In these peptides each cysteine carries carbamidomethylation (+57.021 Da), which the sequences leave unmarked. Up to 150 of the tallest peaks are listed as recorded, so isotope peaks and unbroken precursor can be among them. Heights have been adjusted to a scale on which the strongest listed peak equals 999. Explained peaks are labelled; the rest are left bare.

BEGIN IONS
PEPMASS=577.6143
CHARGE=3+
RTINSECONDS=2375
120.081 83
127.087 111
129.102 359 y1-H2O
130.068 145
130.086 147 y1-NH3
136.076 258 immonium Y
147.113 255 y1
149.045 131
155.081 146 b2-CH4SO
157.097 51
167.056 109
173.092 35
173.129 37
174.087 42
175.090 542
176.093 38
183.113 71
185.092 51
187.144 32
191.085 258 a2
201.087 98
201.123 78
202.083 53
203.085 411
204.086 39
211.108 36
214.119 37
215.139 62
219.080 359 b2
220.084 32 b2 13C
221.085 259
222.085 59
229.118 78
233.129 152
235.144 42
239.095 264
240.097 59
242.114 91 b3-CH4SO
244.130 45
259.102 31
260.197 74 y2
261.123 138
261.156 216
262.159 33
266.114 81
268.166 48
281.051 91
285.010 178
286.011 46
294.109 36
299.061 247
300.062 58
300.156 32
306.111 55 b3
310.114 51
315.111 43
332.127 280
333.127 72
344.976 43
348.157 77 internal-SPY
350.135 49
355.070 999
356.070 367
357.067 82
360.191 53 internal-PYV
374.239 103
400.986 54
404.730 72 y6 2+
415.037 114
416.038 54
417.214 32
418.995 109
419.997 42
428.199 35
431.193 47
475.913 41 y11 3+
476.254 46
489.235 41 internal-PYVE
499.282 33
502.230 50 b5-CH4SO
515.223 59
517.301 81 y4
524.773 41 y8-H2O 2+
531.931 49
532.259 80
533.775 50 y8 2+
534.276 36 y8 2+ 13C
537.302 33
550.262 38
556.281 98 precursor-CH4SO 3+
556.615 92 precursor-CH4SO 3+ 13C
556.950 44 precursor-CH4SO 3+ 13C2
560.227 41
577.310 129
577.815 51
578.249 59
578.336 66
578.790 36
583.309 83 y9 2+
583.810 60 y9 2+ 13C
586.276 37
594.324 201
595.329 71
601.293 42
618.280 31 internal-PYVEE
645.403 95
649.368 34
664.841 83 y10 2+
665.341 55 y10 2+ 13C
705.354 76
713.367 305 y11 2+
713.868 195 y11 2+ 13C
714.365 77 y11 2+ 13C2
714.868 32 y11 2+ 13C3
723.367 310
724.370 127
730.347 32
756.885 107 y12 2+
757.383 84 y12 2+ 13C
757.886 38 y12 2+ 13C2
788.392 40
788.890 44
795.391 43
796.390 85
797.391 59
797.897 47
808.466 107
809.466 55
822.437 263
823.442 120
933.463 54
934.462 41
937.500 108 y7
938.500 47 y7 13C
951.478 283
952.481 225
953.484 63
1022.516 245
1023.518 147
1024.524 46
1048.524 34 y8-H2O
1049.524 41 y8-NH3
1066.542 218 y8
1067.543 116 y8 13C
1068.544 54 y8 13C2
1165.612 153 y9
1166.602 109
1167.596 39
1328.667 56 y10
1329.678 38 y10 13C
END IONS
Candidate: M(+15.99)ASPYVEEYKEQLK (prob. 99%)
Modified residues: oxidation on M1; Theoretical neutral mass: 1729.8233 Da; Mass error: -1.3 ppm; Source protein: Apolipoprotein A-I (LOC127362115, A0A8P4GDQ8); Species: Dicentrarchus labrax

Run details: Sample origin: Dicentrarchus labrax. Conditions of this sample: material: blood serum. enzyme=trypsin. Mass spectrometer: Orbitrap Exploris 480.